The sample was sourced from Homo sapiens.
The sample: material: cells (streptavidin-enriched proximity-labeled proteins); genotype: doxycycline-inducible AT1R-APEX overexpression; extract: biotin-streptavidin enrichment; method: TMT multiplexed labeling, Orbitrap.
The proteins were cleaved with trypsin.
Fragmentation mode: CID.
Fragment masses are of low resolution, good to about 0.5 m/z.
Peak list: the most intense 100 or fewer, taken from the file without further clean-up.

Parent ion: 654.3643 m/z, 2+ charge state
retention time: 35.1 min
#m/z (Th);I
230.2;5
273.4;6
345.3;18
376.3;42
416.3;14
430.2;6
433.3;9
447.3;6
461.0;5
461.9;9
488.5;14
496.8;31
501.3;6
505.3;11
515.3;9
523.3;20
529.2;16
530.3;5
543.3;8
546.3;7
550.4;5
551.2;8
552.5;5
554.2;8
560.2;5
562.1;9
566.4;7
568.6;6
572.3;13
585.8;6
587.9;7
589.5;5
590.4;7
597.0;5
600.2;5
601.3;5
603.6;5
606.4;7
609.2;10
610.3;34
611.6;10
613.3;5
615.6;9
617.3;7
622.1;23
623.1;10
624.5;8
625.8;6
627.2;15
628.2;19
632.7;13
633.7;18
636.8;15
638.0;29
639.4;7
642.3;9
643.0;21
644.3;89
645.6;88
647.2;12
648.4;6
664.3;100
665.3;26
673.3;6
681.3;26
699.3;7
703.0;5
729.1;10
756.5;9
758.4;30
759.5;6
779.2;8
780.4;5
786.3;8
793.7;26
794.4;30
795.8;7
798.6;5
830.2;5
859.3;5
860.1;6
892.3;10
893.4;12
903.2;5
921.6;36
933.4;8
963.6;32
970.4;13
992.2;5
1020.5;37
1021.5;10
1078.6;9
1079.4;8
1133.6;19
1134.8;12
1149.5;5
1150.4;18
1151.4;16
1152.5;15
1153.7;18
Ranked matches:
#1 [+229.1629]-DALDNYVIR | secure, 99%
Molecular formula: C55[13C]4H95N14[15N]O18 | Calculated monoisotopic mass: 1306.7084 Da | Mass error: +4.3 ppm | Intensity explained: 39% | Bond coverage: 8 of 8 | Species: Homo sapiens | Order taken from the database: none
Peak annotations:
m/z 550.4: y4
m/z 664.3: y5
m/z 892.3: y7
m/z 963.6: y8
m/z 345.3: b1
m/z 416.3: b2
m/z 529.2: b3
m/z 644.3: b4
m/z 758.4: b5
m/z 921.6: b6
m/z 1020.5: b7
m/z 1133.6: b8
m/z 501.3: a3
m/z 645.6: p-H2O^2+
m/z 530.3: b3 isotope
m/z 665.3: y5 isotope
m/z 759.5: b5 isotope
m/z 1021.5: b7 isotope
m/z 1134.8: b8 isotope